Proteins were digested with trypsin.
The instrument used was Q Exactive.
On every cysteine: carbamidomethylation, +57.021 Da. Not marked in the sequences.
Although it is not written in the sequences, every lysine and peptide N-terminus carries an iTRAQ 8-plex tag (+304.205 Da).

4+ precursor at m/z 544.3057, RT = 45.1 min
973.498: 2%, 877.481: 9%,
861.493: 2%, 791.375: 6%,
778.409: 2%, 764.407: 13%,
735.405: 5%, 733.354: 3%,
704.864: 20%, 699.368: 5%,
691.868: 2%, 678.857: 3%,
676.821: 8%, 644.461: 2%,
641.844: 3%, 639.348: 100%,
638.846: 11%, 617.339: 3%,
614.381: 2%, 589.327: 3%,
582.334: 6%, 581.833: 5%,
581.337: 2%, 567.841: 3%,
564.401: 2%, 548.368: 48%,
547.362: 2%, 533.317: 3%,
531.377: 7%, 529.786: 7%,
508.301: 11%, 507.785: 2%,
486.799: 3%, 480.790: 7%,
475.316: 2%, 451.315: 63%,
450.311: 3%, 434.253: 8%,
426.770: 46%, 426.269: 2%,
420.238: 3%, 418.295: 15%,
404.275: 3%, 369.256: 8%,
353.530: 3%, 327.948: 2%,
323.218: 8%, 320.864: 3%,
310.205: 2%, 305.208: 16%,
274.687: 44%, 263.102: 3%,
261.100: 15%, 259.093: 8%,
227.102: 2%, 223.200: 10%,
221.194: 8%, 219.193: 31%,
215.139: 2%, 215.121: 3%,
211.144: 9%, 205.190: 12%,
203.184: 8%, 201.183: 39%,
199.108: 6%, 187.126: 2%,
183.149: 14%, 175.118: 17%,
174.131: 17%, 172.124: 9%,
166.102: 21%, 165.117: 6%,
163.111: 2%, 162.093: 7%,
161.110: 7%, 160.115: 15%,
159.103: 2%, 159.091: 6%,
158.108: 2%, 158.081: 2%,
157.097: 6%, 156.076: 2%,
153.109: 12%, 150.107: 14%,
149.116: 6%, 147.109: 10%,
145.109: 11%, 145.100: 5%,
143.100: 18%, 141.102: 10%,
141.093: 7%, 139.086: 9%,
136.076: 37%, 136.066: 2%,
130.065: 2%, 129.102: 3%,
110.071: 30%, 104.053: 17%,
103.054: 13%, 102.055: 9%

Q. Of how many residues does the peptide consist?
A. 10 residues.

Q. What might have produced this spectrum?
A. KDYFDMFAPK [very strong]

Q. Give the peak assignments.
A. immonium M 104.053; immonium Y 136.076; y2++ 274.687; intact tag 305.208; y3++ 310.205; b1++ 369.256; b2++ 426.770; y1 451.315; b3++ 508.301; y2 548.368; b4++ 581.833; b4++ 13C 582.334; b5++ 639.348; b6++ 704.864; b7++ 778.409